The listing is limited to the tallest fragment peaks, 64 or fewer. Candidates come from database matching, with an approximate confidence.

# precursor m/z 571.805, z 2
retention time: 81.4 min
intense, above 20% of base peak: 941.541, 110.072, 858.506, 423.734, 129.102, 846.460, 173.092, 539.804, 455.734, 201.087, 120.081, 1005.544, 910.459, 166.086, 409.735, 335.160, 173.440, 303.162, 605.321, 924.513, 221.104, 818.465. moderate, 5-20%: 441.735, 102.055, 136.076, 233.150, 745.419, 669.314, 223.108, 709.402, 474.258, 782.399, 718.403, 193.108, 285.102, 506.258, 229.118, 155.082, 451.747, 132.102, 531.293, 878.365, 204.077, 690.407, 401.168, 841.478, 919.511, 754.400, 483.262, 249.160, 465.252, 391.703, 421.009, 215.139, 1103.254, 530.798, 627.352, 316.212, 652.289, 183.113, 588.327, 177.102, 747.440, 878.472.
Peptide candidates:
#1 HM(+15.99)IRDIQTL, high
Elemental formula: C48H83N15O15S
Matched intensity: 51%
Cleavages seen: 7 of 8
Protein: Large proline-rich protein BAG6 (BAG6, P46379)
Location: 171-179
Neutral mass: 1141.595 Da
Assigned peaks: 110.072: immonium H, 132.102: y(1), 215.139: y(2)-18, 221.104: b(2)-64, 233.150: y(2), 285.102: b(2), 335.160: b(5)^2+, 391.703: b(6)^2+, 455.734: b(7)^2+, 506.258: b(8)^2+, 539.804: p-64^2+, 605.321: b(5)-64, 652.289: b(5)-17, 669.314: b(5), 718.403: b(6)-64, 745.419: y(6), 754.400: a(6), 782.399: b(6), 841.478: y(7)-17, 846.460: b(7)-64, 858.506: y(7), 910.459: b(7), 941.541: y(8)-64, 1005.544: y(8)

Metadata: Sample species: Homo sapiens. Take into account that no protease digestion was applied to these peptides. The peptides were measured on Orbitrap Fusion.